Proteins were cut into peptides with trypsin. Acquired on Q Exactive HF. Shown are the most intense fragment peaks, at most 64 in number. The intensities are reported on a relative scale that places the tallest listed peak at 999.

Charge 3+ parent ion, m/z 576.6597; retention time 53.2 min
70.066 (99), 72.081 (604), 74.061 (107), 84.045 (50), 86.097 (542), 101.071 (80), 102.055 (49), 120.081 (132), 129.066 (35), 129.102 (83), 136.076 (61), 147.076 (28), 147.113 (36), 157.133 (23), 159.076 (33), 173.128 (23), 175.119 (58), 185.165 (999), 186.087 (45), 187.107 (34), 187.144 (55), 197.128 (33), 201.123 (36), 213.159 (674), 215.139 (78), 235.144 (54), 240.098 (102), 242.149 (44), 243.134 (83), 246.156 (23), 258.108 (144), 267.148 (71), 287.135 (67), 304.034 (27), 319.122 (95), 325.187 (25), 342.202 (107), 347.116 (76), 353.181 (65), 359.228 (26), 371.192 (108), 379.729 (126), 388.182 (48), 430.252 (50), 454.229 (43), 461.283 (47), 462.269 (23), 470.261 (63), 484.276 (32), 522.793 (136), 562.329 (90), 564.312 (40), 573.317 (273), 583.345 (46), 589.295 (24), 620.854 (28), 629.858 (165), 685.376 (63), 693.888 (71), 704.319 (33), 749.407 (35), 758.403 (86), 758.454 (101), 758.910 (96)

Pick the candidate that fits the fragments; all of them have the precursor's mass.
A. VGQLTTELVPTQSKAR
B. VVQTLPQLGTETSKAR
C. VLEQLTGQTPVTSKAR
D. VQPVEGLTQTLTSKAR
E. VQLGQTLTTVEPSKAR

C fits best. Looking at matched b and y ions, we get 3 for A, 4 for B, 16 for C, 5 for D and 3 for E.

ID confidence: 0.99
Annotated peaks:
175.119 → y1
246.156 → y2
461.283 → y4
562.329 → y5
758.454 → y7
379.729 → y7++
430.252 → y8++
522.793 → y10++
573.317 → y11++
629.858 → y12++
693.888 → y13++
758.403 → y14++
213.159 → b2
342.202 → b3
470.261 → b4
583.345 → b5
564.312 → y11-H2O++
620.854 → y12-H2O++
685.376 → y13-NH3++
749.407 → y14-H2O++
185.165 → a2
159.076 → internal-TG
173.128 → internal-VT-CO
186.087 → internal-GQ
187.144 → internal-LT-CO
197.128 → internal-PV
201.123 → internal-VT
215.139 → internal-LT
240.098 → internal-EQ-H2O
242.149 → internal-QL
243.134 → internal-LE
258.108 → internal-EQ
287.135 → internal-TGQ
353.181 → internal-LEQ-H2O
371.192 → internal-LEQ
388.182 → internal-TGQT
484.276 → internal-LEQL
70.066 → imm(P)
72.081 → imm(V)
74.061 → imm(T)
84.045 → imm(E-H2O)
86.097 → imm(L/I)
101.071 → imm(Q)
102.055 → imm(E)
758.910 → y14++ isotope